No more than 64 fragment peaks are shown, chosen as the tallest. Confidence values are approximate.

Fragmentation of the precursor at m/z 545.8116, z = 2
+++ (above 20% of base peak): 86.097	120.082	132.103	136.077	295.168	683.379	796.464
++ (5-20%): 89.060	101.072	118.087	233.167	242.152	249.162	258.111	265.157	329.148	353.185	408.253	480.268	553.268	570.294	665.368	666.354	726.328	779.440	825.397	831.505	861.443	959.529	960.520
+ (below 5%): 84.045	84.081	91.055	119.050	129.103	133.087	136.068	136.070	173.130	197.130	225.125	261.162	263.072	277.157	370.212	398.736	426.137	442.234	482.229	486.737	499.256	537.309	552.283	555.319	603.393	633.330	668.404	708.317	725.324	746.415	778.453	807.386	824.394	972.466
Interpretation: QLQEALLYL
Conf.: high, 99%
Other candidates: none in contention
Chemical formula: C51H83N11O15
Precursor error: +1.5 ppm
From protein: mRNA-decapping enzyme 1B (DCP1B, Q8IZD4)
Location: 581-589
Measured neutral mass: 1089.609 Da
Fragment assignments:
m/z 132.10: y_1
m/z 295.17: y_2
m/z 408.25: y_3
m/z 242.15: b_2
m/z 370.21: b_3
m/z 499.26: b_4
m/z 570.29: b_5
m/z 683.38: b_6
m/z 796.46: b_7
m/z 959.53: b_8
m/z 277.16: y_2-H2O
m/z 225.13: b_2-NH3
m/z 353.19: b_3-NH3
m/z 482.23: b_4-NH3
m/z 552.28: b_5-H2O
m/z 553.27: b_5-NH3
m/z 665.37: b_6-H2O
m/z 666.35: b_6-NH3
m/z 778.45: b_7-H2O
m/z 779.44: b_7-NH3
m/z 101.07: a_1
m/z 258.11: int(QE)
m/z 329.15: int(QEA)
m/z 442.23: int(LQEA)
m/z 84.05: immonium E-H2O
m/z 86.10: immonium L/I
m/z 136.08: immonium Y

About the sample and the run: Organism(s): Homo sapiens. Recorded for this sample: run type: fraction series; strain: SK-N-MC expressing HLA-A*02:01; material: cells; health: Ewing sarcoma; treatment: interferon gamma; dose: 100 IU/mL; time: 24 h; extract: HLA class I peptides (bb7.2 immunoprecipitation); fraction: 4. Take into account that no protease digestion was applied to these peptides. Instrument: Orbitrap Fusion; fragmentation: HCD.